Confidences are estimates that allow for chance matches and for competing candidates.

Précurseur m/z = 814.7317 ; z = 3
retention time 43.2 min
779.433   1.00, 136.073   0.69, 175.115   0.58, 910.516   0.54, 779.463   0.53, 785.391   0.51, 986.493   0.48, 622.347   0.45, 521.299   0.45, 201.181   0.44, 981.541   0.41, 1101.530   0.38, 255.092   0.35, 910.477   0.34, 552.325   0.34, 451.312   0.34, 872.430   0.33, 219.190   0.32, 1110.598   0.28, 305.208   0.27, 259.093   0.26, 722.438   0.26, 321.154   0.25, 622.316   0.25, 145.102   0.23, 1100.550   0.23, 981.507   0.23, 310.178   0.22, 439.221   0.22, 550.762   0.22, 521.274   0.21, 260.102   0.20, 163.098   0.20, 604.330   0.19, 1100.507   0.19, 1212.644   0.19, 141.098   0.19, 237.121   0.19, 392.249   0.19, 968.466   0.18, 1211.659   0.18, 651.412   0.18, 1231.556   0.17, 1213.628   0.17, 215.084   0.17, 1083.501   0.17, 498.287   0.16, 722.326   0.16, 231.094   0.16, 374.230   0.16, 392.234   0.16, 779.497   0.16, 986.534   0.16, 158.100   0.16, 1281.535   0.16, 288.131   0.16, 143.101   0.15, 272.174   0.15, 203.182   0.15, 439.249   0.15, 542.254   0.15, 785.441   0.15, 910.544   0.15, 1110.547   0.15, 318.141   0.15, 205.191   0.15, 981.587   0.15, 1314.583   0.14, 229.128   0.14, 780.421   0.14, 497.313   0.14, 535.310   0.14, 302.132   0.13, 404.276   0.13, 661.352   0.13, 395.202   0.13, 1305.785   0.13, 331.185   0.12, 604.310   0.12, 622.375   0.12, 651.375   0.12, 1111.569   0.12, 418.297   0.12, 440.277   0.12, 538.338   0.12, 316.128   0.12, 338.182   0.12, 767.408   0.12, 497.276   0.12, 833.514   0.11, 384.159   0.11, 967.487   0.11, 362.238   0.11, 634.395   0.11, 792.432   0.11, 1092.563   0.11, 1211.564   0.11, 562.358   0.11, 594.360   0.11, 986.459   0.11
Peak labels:
175.12,y1 +R
338.18,y2 +Y
439.22,y3 +T
651.38,y5 +VL
779.43,y7 +GA
910.48,y8 +M
981.51,y9 +A
1110.55,y10 +E
392.25,b1 +[+304.2054]-S
521.27,b2 +E
622.35,b3 +T
785.39,b4 +Y
872.43,b5 +S
986.46,b6 +N
1100.51,b7 +N
1231.56,b8 +M
321.15,y2-NH3
1092.56,y10-H2O
604.33,b3-H2O
968.47,b6-H2O
1083.50,b7-NH3
1314.58,b9-H2O
260.10,int AMG
302.13,int TEA
136.07,immonium Y
305.21,cleaved tag
Interpretation: [+304.2054]-SETYSNNMTEAMGAVLTYR [confident, 99%]
Matched intensity: 34% | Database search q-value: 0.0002 | Residues the ladder does not order: G13-A14, V15-L16

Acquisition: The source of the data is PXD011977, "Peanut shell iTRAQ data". Source organism: Arachis hypogaea. Sample conditions: run type: fraction series; material: shell; extract: high-pH reversed-phase peptide fraction; itraq channels: mixed treatment conditions. The enzyme used for digestion was trypsin. Tandem mass spectra were obtained on TripleTOF 5600.